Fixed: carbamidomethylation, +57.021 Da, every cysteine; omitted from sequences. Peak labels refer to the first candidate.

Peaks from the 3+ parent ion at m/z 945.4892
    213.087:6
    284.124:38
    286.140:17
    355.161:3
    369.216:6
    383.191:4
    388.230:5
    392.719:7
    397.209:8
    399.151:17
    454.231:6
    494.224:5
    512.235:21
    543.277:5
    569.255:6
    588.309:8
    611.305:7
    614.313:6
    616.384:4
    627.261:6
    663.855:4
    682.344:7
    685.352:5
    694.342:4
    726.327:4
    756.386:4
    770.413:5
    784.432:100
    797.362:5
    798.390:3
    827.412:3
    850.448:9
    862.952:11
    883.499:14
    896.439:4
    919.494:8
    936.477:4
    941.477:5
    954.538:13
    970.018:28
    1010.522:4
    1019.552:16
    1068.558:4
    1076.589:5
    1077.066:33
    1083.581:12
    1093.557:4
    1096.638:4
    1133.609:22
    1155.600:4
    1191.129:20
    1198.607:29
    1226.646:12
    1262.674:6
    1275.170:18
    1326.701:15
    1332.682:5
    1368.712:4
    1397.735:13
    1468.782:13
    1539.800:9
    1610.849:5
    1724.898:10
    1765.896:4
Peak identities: 388.230 y3 +NVR; 588.309 y5 +AE; 784.432 y7 +PV; 392.719 y7^2; 883.499 y8 +V; 954.538 y9 +A; 1083.581 y10 +E; 1198.607 y11 +D; 1326.701 y12 +K; 663.855 y12^2; 1397.735 y13 +A; 1468.782 y14 +A; 1539.800 y15 +A; 770.413 y15^2; 1610.849 y16 +A; 1724.898 y17 +N; 862.952 y17^2; 919.494 y18^2 +I; 970.018 y19^2 +T; 1019.552 y20^2 +V; 1077.066 y21^2 +D; 1133.609 y22^2 +L; 1191.129 y23^2 +D; 1226.646 y24^2 +A; 1275.170 y25^2 +P; 850.448 y25^3; 1332.682 y26^2 +D; 286.140 b3 +VAD; 383.191 b4 +P; 454.231 b5 +A; 569.255 b6 +D; 682.344 b7 +L; 797.362 b8 +D; 896.439 b9 +V; 1068.558 y21-NH3^2; 213.087 int DP; 284.124 int ADP; 355.161 int ADPA; 397.209 int PADL; 399.151 int DPAD; 512.235 int PADLD; 611.305 int PADLDV
Best match: VADPADLDVTINAAAAKDEAVPVAENVR
Chance of being right: 0.99
Modified residues: none | Molecular formula: C121H200N34O44 | Precursor error: +0.0 ppm | Explained intensity: 86% | Residues the ladder does not order: V1-A2, P22-V23, A24-E25, N26-R28

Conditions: The sample material stems from Frankia alni ACN14a. Conditions of this sample: strain: ACN14a. For digestion, trypsin was used. The data come from Q Exactive.